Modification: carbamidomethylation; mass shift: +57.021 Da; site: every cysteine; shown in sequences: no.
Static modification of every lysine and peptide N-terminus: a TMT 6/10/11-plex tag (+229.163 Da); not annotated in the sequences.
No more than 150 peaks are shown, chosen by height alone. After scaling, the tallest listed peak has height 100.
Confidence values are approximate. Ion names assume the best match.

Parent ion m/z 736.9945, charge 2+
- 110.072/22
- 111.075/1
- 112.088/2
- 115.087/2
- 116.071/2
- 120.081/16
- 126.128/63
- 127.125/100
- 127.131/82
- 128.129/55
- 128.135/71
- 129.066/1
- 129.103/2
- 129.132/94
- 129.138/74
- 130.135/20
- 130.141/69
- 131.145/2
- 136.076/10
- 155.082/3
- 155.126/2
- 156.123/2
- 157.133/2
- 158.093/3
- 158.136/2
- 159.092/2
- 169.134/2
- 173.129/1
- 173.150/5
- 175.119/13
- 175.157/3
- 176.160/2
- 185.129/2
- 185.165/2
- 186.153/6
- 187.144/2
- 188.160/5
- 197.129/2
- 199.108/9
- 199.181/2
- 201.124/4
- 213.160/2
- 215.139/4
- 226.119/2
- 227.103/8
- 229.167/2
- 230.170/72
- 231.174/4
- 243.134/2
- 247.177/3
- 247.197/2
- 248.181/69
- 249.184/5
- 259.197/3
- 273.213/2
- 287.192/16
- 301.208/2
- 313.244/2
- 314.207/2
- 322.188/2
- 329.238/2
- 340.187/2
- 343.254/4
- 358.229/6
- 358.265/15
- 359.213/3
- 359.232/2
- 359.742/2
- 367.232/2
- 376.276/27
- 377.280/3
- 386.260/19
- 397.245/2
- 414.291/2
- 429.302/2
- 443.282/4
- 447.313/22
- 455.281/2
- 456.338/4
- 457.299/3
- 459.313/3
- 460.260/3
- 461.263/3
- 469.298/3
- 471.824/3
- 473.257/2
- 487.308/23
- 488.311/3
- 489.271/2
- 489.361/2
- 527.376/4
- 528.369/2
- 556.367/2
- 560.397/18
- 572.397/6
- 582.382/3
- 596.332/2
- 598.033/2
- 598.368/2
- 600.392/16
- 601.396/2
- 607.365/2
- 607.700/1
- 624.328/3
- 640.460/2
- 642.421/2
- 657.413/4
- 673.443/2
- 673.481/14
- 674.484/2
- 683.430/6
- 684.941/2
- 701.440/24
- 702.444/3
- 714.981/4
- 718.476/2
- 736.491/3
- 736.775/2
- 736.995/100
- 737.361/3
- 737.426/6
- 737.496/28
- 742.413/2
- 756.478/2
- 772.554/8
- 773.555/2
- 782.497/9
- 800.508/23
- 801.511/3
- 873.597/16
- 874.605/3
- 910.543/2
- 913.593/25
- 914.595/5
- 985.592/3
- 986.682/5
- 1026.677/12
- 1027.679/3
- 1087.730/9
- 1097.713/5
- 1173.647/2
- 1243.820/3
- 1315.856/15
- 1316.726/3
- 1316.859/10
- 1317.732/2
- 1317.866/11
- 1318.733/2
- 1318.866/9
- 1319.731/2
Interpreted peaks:
m/z 376.276: y1
m/z 447.313: y2
m/z 560.397: y3
m/z 673.481: y4
m/z 772.554: y5
m/z 873.597: y6
m/z 986.682: y7
m/z 1087.730: y8
m/z 287.192: b1
m/z 386.260: b2
m/z 487.308: b3
m/z 600.392: b4
m/z 701.440: b5
m/z 800.508: b6
m/z 913.593: b7
m/z 1026.677: b8
m/z 1097.713: b9
m/z 429.302: y2-H2O
m/z 469.298: b3-H2O
m/z 582.382: b4-H2O
m/z 683.430: b5-H2O
m/z 782.497: b6-H2O
m/z 259.197: a1
m/z 358.265: a2
m/z 459.313: a3
m/z 572.397: a4
m/z 673.443: a5
m/z 736.995: parent++
m/z 157.133: internal-LA-CO
m/z 173.129: internal-VT-CO
m/z 185.129: internal-LA
m/z 185.165: internal-VL-CO
m/z 187.144: internal-TI-CO
m/z 197.129: internal-TI-H2O
m/z 201.124: internal-VT
m/z 213.160: internal-VL
m/z 215.139: internal-TI
m/z 314.207: internal-VTI
m/z 230.170: tag ion
m/z 126.128: reporter
m/z 127.125: reporter
m/z 127.131: reporter
m/z 128.129: reporter
m/z 128.135: reporter
m/z 129.132: reporter
m/z 129.138: reporter
m/z 130.135: reporter
m/z 130.141: reporter
m/z 131.145: reporter
m/z 231.174: tag ion M+1
m/z 377.280: y1 M+1
m/z 488.311: b3 M+1
m/z 601.396: b4 M+1
m/z 674.484: y4 M+1
m/z 702.444: b5 M+1
m/z 737.496: parent++ M+1
m/z 773.555: y5 M+1
m/z 801.511: b6 M+1
m/z 874.605: y6 M+1
m/z 914.595: b7 M+1
m/z 1027.679: b8 M+1
Peptide: GVTITVLLAK
Confidence: almost certain, 99%
Runners-up: none in contention
Monoisotopic mass: 1471.9743 Da | Mass error: +0.1 ppm | Cleavages seen: 9 of 9 | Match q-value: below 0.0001 | Precursor neutral mass: 1471.974 Da | Order not shown by the fragments: none

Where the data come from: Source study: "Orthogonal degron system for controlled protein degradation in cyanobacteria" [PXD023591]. Species: Synechococcus elongatus PCC 7942 = FACHB-805. The sample: strain: PCC 7942; method: TMT labelling, nanoLC-MS/MS Q Exactive HF-X, HCD DDA; mixed conditions: uninduced, 2 h induced, 4 h induced degron system (3 replicates each). Proteolytic enzyme: trypsin.